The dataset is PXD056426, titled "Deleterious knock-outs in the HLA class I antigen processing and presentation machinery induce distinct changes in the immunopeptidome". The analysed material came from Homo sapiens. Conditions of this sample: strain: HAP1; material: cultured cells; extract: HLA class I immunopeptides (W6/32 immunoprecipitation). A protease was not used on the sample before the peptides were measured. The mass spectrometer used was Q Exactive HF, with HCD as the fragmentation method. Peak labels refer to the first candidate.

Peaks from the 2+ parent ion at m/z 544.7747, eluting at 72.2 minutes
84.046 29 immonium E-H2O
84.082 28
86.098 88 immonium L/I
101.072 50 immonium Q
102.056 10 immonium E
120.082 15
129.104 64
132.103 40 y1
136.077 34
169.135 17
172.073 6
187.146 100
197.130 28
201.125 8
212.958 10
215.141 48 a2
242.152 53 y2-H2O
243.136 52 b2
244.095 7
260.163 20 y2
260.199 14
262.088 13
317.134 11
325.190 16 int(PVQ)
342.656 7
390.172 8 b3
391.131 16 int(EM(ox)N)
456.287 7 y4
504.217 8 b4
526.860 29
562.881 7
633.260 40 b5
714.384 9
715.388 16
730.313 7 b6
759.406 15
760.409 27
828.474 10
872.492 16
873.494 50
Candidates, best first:
#1 IEM(ox)NEPVQL (99%)
PTMs: oxidation on M3; Chemical formula: C46H77N11O17S; Monoisotopic mass: 1087.5220 Da; Error: +11.8 ppm; Cleavages seen: 7 of 8; Protein match: Proliferating cell nuclear antigen (PCNA, P12004); Species: Homo sapiens; Residues the ladder does not order: I1-E2